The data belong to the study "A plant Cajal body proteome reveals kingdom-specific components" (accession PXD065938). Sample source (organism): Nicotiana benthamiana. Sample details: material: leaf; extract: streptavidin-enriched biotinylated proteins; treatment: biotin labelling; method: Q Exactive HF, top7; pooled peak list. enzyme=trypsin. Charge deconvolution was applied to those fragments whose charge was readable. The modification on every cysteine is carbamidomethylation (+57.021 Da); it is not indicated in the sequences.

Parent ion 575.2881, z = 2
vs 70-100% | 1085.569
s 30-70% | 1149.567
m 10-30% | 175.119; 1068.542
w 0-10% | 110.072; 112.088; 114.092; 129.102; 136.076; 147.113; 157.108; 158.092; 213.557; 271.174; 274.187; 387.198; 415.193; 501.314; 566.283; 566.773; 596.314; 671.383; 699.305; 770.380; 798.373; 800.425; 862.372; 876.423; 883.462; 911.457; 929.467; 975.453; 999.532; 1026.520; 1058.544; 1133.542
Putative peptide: REEM(+15.99)SNVLR
Reliability: 90%
PTMs: oxidation on M4; Theoretical neutral mass: 1148.5608 Da; Precursor error: +0.7 ppm; Share of listed intensity explained: 42%; Backbone bonds with an ion: 4 of 8; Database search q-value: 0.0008; Neutral mass: 1148.562 Da; Order not fixed by the main ion series: R1-E3, M4-S5, N6-V7
Peak assignments: 112.088 R-NH3 immonium | 157.108 y1-H2O | 158.092 y1-NH3 | 175.119 y1 | 271.174 y2-NH3 | 387.198 a3 | 415.193 b3 | 501.314 y4 | 566.283 precursor-H2O++ | 566.773 precursor-NH3++ | 671.383 y6-CH4SO | 699.305 b6-CH4SO | 798.373 b7-CH4SO | 800.425 y7-CH4SO | 862.372 b7 | 911.457 b8-CH4SO | 929.467 y8-CH4SO | 975.453 b8 | 1149.567 precursor